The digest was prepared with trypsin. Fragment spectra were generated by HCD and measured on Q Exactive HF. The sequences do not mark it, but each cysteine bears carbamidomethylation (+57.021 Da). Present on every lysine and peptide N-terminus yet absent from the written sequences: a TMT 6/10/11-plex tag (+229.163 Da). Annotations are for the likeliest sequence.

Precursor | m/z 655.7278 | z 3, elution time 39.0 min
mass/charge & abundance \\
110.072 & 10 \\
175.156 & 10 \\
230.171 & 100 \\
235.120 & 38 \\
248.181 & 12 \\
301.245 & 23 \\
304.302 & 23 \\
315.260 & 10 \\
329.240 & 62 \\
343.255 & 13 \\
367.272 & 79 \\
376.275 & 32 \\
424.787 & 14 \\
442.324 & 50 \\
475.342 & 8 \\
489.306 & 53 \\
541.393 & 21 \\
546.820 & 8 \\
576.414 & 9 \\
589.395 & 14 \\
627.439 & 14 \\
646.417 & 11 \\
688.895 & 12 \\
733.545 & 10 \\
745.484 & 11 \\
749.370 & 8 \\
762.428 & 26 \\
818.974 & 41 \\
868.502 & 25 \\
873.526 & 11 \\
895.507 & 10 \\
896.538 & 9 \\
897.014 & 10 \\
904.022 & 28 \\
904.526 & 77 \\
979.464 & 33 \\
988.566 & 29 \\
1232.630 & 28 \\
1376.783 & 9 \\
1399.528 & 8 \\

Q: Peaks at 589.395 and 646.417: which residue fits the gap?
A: Gap: 57.022 | Match: glycine (G) | Residue mass: 57.021

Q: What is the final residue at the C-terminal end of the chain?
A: K, that is, lysine.

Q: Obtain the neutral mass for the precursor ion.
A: The calculation (m/z − 1.00728) × 3 returns 1964.162 Da.

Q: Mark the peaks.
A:
376.275,y1 +K
733.545,y2 +K
367.272,y2++
424.787,y3++ +D
489.306,y4++ +E
546.820,y5++ +D
1376.783,y8 +GVQ
688.895,y8++
762.428,y9++ +F
818.974,y10++ +I
329.240,b1 +V
442.324,b2 +I
589.395,b3 +F
646.417,b4 +G
745.484,b5 +V
988.566,b7 +QD
1232.630,b9 +ED
301.245,a1
230.171,intact tag

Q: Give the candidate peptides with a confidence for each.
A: VIFGVQDEDKK - high, 99%

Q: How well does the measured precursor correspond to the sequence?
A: m/z calculated: 655.7256. Resulting error: +3.3 ppm.